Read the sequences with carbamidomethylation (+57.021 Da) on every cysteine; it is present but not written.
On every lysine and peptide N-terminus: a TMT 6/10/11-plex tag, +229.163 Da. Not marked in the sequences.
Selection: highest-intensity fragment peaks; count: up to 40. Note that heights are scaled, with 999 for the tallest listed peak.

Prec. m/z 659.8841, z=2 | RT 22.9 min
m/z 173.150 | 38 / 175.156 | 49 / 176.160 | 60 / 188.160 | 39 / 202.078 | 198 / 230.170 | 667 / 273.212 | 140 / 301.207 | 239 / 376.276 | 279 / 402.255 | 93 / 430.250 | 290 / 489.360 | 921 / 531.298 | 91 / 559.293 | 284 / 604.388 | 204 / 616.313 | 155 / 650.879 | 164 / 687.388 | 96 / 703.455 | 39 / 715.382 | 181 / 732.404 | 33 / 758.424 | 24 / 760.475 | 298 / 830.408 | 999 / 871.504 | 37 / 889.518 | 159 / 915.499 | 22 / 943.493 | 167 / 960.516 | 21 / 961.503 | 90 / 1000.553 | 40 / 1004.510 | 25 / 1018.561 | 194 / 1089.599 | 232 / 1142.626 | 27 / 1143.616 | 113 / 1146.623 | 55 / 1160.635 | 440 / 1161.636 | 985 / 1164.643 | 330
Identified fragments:
376.276: y1 +K
489.360: y2 +L
604.388: y3 +D
703.455: y4 +V
760.475: y5 +G
889.518: y6 +E
1018.561: y7 +E
301.207: b1 +A
430.250: b2 +E
559.293: b3 +E
616.313: b4 +G
715.382: b5 +V
830.408: b6 +D
943.493: b7 +L
871.504: y6-H2O
1000.553: y7-H2O
273.212: a1
402.255: a2
531.298: a3
687.388: a5
915.499: a7
650.879: precursor-H2O++
230.170: intact tag
Interpretation: AEEGVDLK
How sure: 99%
Molecular formula: C52[13C]8H101N11[15N]2O19
Bond coverage: 7 of 7
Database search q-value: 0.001

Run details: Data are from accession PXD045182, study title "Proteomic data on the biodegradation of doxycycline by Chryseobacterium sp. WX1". Taxonomy: Chryseobacterium sp. P567. Sample details: strain: WX1; material: cells; time: 24 h; medium: doxycycline degradation medium. Proteolytic enzyme: trypsin. Instrument used: Orbitrap Exploris 480. Fragmentation used: HCD.